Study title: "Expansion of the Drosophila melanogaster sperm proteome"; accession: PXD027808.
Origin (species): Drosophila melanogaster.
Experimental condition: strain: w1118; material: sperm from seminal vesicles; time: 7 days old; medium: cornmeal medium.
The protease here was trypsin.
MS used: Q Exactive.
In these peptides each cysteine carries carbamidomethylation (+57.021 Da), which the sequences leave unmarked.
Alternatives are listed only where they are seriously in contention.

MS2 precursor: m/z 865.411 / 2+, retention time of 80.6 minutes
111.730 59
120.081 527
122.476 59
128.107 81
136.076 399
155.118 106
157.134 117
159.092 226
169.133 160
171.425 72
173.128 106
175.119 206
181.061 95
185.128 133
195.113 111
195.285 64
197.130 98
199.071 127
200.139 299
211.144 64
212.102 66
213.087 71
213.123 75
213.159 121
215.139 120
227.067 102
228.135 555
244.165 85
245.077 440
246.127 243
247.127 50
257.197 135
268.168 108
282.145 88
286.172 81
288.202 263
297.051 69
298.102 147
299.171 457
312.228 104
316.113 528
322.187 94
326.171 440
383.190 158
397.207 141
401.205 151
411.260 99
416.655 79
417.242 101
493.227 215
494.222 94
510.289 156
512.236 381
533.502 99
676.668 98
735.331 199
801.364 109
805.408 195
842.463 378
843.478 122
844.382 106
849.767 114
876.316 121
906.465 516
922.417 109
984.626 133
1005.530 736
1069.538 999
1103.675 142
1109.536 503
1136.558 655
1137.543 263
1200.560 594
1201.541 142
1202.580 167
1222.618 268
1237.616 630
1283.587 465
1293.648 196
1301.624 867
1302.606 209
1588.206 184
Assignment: EDALTMYTQM[Oxidation]LELR, almost certain
Calculated monoisotopic mass: 1728.8063 Da | Explained intensity: 42% | Bonds covered: 10 of 13 | Source protein: Pyruvate dehydrogenase E1 component subunit alpha (Pdha2, Q9W4H4) | Protein positions: 61-74 | Precursor neutral mass: 1728.807 Da | Order not fixed by the main ion series: E1-D2, Q9-L11
Peaks accounted for:
- y8, 1069.538
- y10, 1301.624
- y8-CH4SO, 1005.530
- y10-CH4SO, 1237.616
- y9, 1200.560
- b3, 316.113
- y7, 906.465
- y10-H2O, 1283.587
- b2, 245.077
- imm Y, 136.076
- b5-H2O, 512.236
- y2, 288.202
- y1, 175.119
- y6, 805.408
- internal DALT, 401.205
- b3-H2O, 298.102
- b2-H2O, 227.067
- y3, 417.242